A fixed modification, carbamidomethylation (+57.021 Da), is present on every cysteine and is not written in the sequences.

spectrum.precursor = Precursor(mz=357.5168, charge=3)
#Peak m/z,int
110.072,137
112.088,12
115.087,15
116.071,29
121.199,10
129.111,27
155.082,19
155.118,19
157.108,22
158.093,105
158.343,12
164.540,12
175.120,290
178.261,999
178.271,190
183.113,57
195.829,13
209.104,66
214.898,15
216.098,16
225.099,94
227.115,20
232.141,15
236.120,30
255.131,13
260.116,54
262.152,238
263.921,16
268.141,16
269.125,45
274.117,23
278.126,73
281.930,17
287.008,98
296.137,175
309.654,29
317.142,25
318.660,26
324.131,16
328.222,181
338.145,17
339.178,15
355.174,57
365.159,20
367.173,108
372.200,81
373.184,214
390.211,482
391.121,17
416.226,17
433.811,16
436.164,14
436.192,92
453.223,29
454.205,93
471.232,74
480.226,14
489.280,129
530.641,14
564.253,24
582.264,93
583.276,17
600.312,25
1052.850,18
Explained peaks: 110.072 (immonium H) | 112.088 (immonium R-NH3) | 157.108 (y1-H2O) | 158.093 (y1-NH3) | 175.120 (y1) | 209.104 (internal-HA) | 216.098 (internal-SQ) | 225.099 (internal-SH) | 262.152 (y2) | 268.141 (a3) | 278.126 (b3-H2O) | 296.137 (b3) | 339.178 (a4) | 367.173 (b4) | 372.200 (y3-H2O) | 373.184 (y3-NH3) | 390.211 (y3) | 436.192 (b5-H2O) | 454.205 (b5) | 489.280 (y4) | 564.253 (b6-H2O) | 582.264 (b6) | 600.312 (y5-NH3)
Likeliest peptide: ASHASQVQSR
How sure: 0.99
Mods: none | Molecular formula: C42H71N17O16 | Monoisotopic mass: 1069.5265 Da | Matched intensity: 53% | Species: Rhizobium etli | Order not fixed by the main ion series: A1-H3

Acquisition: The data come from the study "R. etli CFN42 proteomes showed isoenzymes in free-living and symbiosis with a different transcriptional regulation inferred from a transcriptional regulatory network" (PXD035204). Organism of origin: Rhizobium etli CFN 42. Comparative proteomics of Rhizobium etli CFN42 grown free-living for 6 h in ammonium-succinate minimal medium versus bacteroids isolated from Phaseolus vulgaris nodules at 18 days post-inoculation. Protein profiles were used to identify condition-specific isoenzymes and to infer transcriptional regulatory networks for each state. Peptides were generated by digestion with trypsin. Spectra were recorded on LTQ using HCD fragmentation.